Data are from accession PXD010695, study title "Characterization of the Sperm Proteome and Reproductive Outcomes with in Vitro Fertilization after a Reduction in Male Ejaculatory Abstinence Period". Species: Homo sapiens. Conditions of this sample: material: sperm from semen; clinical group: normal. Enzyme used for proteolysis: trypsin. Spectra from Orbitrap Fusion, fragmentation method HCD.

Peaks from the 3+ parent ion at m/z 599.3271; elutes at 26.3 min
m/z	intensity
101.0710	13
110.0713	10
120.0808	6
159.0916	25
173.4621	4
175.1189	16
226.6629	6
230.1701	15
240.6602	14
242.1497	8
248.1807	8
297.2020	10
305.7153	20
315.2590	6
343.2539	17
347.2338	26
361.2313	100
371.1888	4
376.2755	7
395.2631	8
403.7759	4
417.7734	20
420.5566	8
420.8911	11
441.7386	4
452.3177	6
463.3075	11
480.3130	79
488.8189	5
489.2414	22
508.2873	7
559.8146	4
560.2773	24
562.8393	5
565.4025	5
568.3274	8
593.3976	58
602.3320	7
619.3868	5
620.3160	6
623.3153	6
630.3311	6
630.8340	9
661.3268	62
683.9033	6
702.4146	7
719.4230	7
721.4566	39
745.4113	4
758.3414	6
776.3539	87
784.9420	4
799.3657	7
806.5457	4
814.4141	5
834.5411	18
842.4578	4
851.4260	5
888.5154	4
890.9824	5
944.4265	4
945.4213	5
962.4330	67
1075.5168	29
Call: (+229.16)-IHLQLWDTAGQER
Confidence: 99%
Modified residues: a TMT 6/10/11-plex tag on the N-terminus
Chemical formula: C77[13C]4H127N22[15N]O23
Monoisotopic mass: 1794.9580 Da
Protein: Ras-related protein Rab-27A (RAB27A, P51159)
Position in protein: 68-80
Species: Homo sapiens
Neutral mass: 1794.959 Da
Matched peaks: imm. Q (101.07); imm. H (110.07); imm. W (159.09); y1 (175.12); cleaved tag (230.17); b2^2+ (240.66); internal LQ (242.15); b3^2+ (297.20); a1 (315.26); b1 (343.25); b4^2+ (361.23); b5^2+ (417.77); a2 (452.32); b2 (480.31); y4 (489.24); b7-17^2+ (559.81); y5 (560.28); a3 (565.40); b7^2+ (568.33); b3 (593.40); y6 (661.33); b4 (721.46); y7-18 (758.34); y7 (776.35); a5 (806.55); b5 (834.54); y8-18 (944.43); y8 (962.43); y9 (1075.52)